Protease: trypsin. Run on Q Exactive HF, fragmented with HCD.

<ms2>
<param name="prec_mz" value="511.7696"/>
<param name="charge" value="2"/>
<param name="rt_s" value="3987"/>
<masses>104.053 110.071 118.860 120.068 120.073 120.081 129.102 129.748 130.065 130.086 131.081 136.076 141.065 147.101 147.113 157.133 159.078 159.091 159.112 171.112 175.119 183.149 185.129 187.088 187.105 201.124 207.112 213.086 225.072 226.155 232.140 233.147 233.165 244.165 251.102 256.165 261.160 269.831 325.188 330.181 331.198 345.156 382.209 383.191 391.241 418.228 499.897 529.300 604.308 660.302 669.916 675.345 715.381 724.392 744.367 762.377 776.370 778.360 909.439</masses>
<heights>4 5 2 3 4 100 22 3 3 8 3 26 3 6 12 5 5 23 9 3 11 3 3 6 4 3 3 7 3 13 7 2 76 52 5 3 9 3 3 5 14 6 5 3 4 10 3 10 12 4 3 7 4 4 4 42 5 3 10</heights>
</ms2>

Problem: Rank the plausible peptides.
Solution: LFSAWSSPK - confident, 99%

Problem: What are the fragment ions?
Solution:
120.081,immonium F
129.102,y1-H2O
130.086,y1-NH3
131.081,SA-CO internal
141.065,SA-H2O internal
147.113,y1
159.078,SA internal
159.091,immonium W
226.155,y2-H2O
233.165,a2
244.165,y2
261.160,b2
330.181,b3-H2O
331.198,y3
345.156,SAW internal
418.228,y4
604.308,y5
675.345,y6
744.367,y7-H2O
762.377,y7
909.439,y8

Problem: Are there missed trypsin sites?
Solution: No, none.

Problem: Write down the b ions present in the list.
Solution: b2.